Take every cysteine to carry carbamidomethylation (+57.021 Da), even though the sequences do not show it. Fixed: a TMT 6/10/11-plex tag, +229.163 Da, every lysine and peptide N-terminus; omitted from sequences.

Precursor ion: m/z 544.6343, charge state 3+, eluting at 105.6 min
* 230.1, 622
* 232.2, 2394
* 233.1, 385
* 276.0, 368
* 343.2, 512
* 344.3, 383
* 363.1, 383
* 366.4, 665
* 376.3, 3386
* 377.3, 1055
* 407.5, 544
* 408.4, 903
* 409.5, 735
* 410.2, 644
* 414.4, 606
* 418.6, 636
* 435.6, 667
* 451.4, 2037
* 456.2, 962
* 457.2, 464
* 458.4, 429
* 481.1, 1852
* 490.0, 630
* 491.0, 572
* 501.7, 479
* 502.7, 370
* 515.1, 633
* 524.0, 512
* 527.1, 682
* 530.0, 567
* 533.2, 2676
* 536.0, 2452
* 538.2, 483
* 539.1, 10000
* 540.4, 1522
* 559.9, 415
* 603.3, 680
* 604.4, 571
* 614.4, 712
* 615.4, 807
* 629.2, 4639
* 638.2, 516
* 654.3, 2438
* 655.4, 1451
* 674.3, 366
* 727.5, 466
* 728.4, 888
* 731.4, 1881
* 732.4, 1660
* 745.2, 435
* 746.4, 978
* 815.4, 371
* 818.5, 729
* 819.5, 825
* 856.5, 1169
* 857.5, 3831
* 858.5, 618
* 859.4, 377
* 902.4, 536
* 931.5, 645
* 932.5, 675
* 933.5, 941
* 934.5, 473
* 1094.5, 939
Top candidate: LIFQSCDYK, 0.99
Modified residues: only the fixed ones; Elemental formula: C69[13C]8H120N14[15N]2O20S; Theoretical neutral mass: 1630.8795 Da; Bond coverage: 7 of 8; Protein: Ankyrin repeat and sterile alpha motif domain-containing protein 1B (ANKS1B, Q7Z6G8); Residues: 1055-1063; Species: Homo sapiens; Measured neutral mass: 1630.881 Da
What each peak is: b(1) (343.2) | y(1) (376.3) | y(1) isotope (377.3) | y(5)^2 (451.4) | b(2) (456.2) | y(6)^2 (515.1) | b(3) (603.3) | b(8)^2 (629.2) | y(3) (654.3) | b(4) (731.4) | b(5) (818.5)

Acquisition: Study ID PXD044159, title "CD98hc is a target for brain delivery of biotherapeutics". The sample was prepared from Homo sapiens. The study engineers an Fc-based transport vehicle binding CD98hc (SLC3A2) to carry antibodies across the blood-brain barrier, and characterises its kinetics and biodistribution in knock-in mice and cynomolgus monkeys. These runs are TMT-multiplexed proteomics of isolated brain vessels (capillaries), likely used to profile membrane transporter targets such as CD98hc at the blood-brain barrier. The runs are two TMT sets, each split into 8 high-pH fractions. Enzymatic digestion was performed using trypsin. Instrument: Orbitrap Fusion (fragmentation by CID). Low-resolution MS/MS; allow 0.5 m/z on fragment masses.